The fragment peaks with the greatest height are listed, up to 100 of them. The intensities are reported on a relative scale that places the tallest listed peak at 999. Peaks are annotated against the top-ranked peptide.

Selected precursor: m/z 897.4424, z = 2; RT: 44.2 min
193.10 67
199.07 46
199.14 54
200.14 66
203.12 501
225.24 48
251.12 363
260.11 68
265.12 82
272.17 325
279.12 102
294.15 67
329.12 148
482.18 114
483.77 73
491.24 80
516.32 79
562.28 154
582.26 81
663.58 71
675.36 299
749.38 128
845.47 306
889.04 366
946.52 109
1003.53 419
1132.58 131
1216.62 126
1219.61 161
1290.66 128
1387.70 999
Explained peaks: 491.24 -> y5; 562.28 -> y6; 675.36 -> y7; 845.47 -> y9; 946.52 -> y10; 1003.53 -> y11; 1132.58 -> y12; 1219.61 -> y13; 1290.66 -> y14; 1387.70 -> y15; 279.12 -> b2; 749.38 -> y16-H2O^2; 251.12 -> a2; 260.11 -> int. MQ
Sequences that fit:
- FMQPASEGTGIIAGGAMR 0.99
Chemical formula: C76H124N22O24S2
Precursor error: +5.7 ppm
Explained intensity: 60%
Bond coverage: 11 of 17
Observed mass: 1792.870 Da
Termini: one end was not made by the enzyme

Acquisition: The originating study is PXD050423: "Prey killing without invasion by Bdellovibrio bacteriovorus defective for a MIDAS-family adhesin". Recorded for this sample: organism: Escherichia coli prey with Bdellovibrio bacteriovorus predator; strain: B. bacteriovorus HD100 Δbd0875 on E. coli S17-1; material: empty bdelloplasts enriched by Percoll gradient; genotype: predator deletion of bd0875 (MIDAS adhesin). Enzyme used for proteolysis: trypsin. Spectra from Q Exactive, fragmentation method HCD.